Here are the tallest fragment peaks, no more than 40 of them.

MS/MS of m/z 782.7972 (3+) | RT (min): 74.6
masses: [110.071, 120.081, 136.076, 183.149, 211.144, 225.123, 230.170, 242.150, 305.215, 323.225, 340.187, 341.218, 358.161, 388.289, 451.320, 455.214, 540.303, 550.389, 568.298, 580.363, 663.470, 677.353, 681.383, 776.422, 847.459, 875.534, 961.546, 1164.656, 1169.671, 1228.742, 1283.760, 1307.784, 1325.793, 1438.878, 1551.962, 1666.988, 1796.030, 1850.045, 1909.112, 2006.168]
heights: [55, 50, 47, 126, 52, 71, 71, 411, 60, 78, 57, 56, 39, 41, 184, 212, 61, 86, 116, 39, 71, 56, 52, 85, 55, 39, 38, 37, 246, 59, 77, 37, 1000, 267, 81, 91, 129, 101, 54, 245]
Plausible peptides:
* IQVPIEDILPSK(tmtpro)EEK(tmtpro), 99%
Modifications: a TMTpro tag on K12 and a TMTpro tag on K15; Calculated mass: 2345.3703 Da; Precursor mass error: -0.2 ppm; Stretches of unproven order: I1-Q2, S11-E13
Assigned peaks: 183.149: internal-PI-CO | 211.144: internal-PI | 225.123: b2-NH3 | 242.150: b2 | 305.215: cleaved tag | 340.187: internal-PIE | 341.218: b3 | 358.161: internal-IED | 451.320: y1 | 455.214: internal-PIED | 568.298: internal-PIEDI | 580.363: y2 | 681.383: internal-PIEDIL | 1228.742: y5 | 1307.784: y6-H2O | 1325.793: y6 | 1438.878: y7 | 1551.962: y8 | 1666.988: y9 | 1796.030: y10 | 1909.112: y11 | 2006.168: y12

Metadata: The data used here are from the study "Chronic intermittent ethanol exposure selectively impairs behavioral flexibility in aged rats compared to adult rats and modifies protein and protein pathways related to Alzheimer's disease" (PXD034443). Source organism: Rattus norvegicus. Conditions of this sample: material: hippocampus; time: young adult (8 weeks old at start); tmt mix: ethanol gavage and water gavage rats; fraction: 24. Protease used: trypsin. Acquisition was done on Q Exactive HF.